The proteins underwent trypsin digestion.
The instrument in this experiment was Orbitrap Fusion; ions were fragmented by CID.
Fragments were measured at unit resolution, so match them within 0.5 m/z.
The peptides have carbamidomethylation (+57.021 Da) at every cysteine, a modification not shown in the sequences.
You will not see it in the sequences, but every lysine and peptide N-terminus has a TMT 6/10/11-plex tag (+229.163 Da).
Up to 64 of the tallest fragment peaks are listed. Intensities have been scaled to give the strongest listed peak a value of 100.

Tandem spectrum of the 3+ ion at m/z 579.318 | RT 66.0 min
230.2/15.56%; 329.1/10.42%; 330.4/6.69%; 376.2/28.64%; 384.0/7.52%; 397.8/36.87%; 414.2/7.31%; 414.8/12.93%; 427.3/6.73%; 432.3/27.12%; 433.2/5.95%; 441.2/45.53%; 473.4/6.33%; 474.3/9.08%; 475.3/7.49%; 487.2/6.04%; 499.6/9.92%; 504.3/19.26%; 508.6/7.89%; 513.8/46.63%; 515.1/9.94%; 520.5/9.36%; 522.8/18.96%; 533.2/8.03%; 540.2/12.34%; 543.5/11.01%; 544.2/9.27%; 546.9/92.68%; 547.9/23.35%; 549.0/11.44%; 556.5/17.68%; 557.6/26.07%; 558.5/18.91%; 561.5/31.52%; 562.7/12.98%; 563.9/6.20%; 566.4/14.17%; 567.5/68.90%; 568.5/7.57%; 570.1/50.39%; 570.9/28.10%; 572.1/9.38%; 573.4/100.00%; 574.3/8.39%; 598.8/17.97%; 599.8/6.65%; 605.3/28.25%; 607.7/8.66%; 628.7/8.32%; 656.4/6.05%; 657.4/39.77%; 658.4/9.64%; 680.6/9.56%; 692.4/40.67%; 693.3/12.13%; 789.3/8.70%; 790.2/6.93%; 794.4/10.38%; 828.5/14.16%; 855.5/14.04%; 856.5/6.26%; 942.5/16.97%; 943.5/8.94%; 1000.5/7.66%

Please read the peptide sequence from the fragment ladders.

The precursor's neutral mass is 1734.932 Da, given m/z 579.318 and charge 3+.

From the C-terminus, the y series, with water plus one proton (19.018) as its origin:
y1 376.2: +357.2 = K(+229.16)
y2 504.3: +128.1 = Q
y3 605.3: +101.0 = T
y4 692.4: +87.1 = S
y5 855.5: +163.1 = Y
y6 942.5: +87.0 = S
The whole peptide (MH+) lies 793.4 above the last y ion, matching a gap, not read here

b ions, from the N-terminus, starting at a proton (1.007):
b2 473.4: +472.4 = a gap that could be D + Q, or E + N, or G + W, or R + S, after taking off the terminal +229.16
b4 657.4: +184.0 = a gap that could be A + L/I, or P + S
b5 794.4: +137.0 = H

These singly charged ions give only part of the sequence: <472.4><184.0>HSYSTQK.

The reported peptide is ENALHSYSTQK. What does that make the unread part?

472.4: [+229.1629]-EN, 472.248 by calculation
184.0: AL, 184.121 by calculation
Its calculated mass is 1734.931 Da, and the precursor gives 1734.932.

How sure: firm
Peak assignments: y1 at 376.2 | b5++ at 397.8 | b6-H2O++ at 432.3 | b6++ at 441.2 | b2 at 473.4 | y2-NH3 at 487.2 | y2 at 504.3 | b7-H2O++ at 513.8 | b7++ at 522.8 | y7++ at 540.2 | b8++ at 566.4 | precursor-H2O+++ at 573.4 | y3 at 605.3 | b9-H2O++ at 607.7 | b4 at 657.4 | b4 isotope at 658.4 | y4 at 692.4 | y4 isotope at 693.3 | b5 at 794.4 | y5 at 855.5 | y5 isotope at 856.5 | y6 at 942.5 | y6 isotope at 943.5